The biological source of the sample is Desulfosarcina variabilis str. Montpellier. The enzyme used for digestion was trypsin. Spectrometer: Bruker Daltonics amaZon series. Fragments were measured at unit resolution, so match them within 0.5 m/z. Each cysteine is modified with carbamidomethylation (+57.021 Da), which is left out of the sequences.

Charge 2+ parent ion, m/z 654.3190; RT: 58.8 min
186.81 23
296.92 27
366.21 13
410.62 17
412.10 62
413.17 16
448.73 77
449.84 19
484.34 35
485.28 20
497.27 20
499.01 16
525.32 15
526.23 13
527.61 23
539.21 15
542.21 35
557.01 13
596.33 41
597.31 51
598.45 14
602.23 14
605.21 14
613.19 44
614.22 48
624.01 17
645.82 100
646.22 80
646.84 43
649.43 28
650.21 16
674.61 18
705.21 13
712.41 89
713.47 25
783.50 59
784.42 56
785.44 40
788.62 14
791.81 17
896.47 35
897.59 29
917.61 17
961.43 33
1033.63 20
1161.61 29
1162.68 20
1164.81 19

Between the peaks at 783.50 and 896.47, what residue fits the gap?
The interval measures 112.97 and matches leucine or isoleucine (L/I), residue mass 113.08.

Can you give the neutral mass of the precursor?
From (m/z − 1.00728) × 2 we get 1306.623 Da.

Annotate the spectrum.
296.92 (b3+) | 412.10 (b4+) | 413.17 (b4+ iso1) | 448.73 (y8++) | 484.34 (y4+) | 497.27 (a5+) | 525.32 (b5+) | 542.21 (y10++) | 596.33 (b6+) | 613.19 (y5+) | 646.22 (precursor-NH3++) | 712.41 (y6+) | 713.47 (y6+ iso1) | 783.50 (y7+) | 896.47 (y8+) | 961.43 (b9+) | 1161.61 (b11+) | 1162.68 (b11+ iso1)

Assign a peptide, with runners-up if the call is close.
(-17.03)-QNADIAVEHAEK
Probability: 0.99

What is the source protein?
Acetate--CoA ligase (acs, A0A5K7YUW1, Desulfosarcina widdelii), residues 214 to 225.

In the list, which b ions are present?
b3, b4, b5, b6, b9 and b11.

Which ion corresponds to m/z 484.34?
At m/z 484.34: y4+, corresponding to the last 4 residues (HAEK), charge 1+.